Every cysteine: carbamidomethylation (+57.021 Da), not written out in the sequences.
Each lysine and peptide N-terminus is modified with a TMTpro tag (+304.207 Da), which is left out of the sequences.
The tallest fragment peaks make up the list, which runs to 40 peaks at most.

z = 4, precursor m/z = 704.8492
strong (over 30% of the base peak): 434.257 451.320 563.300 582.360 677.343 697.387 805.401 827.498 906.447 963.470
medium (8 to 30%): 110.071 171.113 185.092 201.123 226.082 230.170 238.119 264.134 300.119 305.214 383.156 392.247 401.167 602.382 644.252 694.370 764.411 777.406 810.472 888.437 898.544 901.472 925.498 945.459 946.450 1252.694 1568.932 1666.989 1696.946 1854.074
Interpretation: EENQTGPTTTPSDTQDLDMK
Certainty: confident
Formula: C104[13C]14H192N26[15N]4O46S
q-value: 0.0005
Protein match: Paralemmin-1 (Palm, Q920Q0)
Observed mass: 2815.368 Da
Fragment matches:
ion	m/z
int(PS)	185.092
int(PSD)	300.119
tag ion	305.214
int(TPSD)	401.167
b1	434.257
y1	451.320
b2	563.300
y2	582.360
int(PSDTQD)	644.252
b3	677.343
y3	697.387
a4	777.406
b4	805.401
y4	810.472
b5-H2O	888.437
b5	906.447
y5	925.498
b6-H2O	945.459
b6-NH3	946.450
b6	963.470

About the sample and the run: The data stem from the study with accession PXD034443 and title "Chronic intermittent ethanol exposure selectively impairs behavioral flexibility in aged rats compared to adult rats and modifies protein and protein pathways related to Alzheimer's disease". The sample originates from Rattus norvegicus. The proteins underwent trypsin digestion. The data come from Q Exactive HF.